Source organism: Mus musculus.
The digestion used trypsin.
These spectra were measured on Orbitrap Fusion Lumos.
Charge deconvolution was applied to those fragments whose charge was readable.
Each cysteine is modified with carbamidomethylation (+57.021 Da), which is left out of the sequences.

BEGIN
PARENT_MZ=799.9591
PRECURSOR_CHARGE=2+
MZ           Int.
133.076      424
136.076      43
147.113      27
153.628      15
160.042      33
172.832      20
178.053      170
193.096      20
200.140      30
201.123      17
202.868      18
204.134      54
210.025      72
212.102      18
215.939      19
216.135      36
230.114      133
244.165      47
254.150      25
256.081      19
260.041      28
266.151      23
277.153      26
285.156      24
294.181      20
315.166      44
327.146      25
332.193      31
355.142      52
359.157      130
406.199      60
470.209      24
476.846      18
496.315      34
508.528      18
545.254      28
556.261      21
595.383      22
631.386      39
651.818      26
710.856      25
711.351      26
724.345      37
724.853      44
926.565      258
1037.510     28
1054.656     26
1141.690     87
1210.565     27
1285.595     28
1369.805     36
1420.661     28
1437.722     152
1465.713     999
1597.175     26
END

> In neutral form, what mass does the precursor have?
1597.904 Da [(m/z − 1.00728) × 2].

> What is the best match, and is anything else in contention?
TQEVSKPVVSLVQGK
P(correct): 0.99

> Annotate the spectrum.
| m/z | ion |
|---|---|
| 147.113 | y(1) |
| 204.134 | y(2) |
| 212.102 | b(2)-H2O |
| 230.114 | b(2) |
| 285.156 | VQG internal |
| 315.166 | y(3)-NH3 |
| 332.193 | y(3) |
| 359.157 | b(3) |
| 496.315 | PVVSL internal |
| 545.254 | b(5) |
| 595.383 | PVVSLV internal |
| 631.386 | y(6) |
| 926.565 | y(9) |
| 1054.656 | y(10) |
| 1141.690 | y(11) |
| 1369.805 | y(13) |

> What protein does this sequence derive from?
Caprin-2 (Caprin2, Q05A80), residues 345 to 359.